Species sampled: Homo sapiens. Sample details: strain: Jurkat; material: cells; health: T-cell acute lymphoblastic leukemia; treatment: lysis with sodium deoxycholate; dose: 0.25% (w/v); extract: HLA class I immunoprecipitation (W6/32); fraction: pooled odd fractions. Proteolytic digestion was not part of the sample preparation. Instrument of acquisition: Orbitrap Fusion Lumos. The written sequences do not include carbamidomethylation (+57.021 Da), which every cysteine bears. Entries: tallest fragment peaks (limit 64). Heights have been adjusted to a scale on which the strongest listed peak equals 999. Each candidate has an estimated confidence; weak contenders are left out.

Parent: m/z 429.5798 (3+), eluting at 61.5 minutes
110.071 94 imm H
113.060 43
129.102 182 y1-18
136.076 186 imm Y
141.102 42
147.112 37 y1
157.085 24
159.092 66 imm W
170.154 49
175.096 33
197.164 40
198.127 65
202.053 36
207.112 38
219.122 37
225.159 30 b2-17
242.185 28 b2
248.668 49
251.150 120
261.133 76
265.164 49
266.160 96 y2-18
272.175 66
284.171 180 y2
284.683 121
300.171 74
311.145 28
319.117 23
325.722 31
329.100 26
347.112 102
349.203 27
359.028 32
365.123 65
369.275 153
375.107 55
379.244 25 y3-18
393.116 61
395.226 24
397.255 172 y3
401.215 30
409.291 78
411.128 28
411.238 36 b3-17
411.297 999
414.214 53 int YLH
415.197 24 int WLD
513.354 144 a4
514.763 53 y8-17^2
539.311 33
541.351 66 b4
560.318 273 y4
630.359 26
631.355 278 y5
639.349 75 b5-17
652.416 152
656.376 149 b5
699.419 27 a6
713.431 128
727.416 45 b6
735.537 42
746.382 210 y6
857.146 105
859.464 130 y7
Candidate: KLWLDAYLHK 99%
PTMs: none
Chemical formula: C63H95N15O14
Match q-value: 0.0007
Protein match: Acyl-CoA 6-desaturase (FADS2, O95864)
Taxon: Homo sapiens
Neutral mass: 1285.718 Da